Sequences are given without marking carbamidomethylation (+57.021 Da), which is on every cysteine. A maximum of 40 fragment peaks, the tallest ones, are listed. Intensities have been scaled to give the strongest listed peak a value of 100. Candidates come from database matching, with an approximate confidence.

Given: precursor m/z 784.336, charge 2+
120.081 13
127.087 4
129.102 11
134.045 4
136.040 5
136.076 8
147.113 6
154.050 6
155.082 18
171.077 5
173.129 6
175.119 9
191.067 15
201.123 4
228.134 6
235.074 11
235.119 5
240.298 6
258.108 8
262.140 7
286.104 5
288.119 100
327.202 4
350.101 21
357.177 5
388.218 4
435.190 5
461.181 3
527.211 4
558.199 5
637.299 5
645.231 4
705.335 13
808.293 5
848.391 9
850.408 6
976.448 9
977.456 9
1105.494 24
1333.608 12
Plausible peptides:
1. SM(+15.99)DLEQE(+14.02)CEQLR 0.90
Share of listed intensity explained: 31%
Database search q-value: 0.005
Stretches of unproven order: S1-M2, C8-L11
Fragment ions: b2-CH4SO at 171.077; y1 at 175.119; b2 at 235.074; b3-CH4SO at 286.104; b3 at 350.101; y5 at 705.335; y6 at 848.391; y7 at 976.448; y7 M+1 at 977.456; y8 at 1105.494; y10 at 1333.608

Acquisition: Protein cleavage by trypsin. What were the spectra measured on? Q Exactive. These are deconvoluted peaks, so an ion of higher charge, the precursor included, can appear at its 1+ m/z.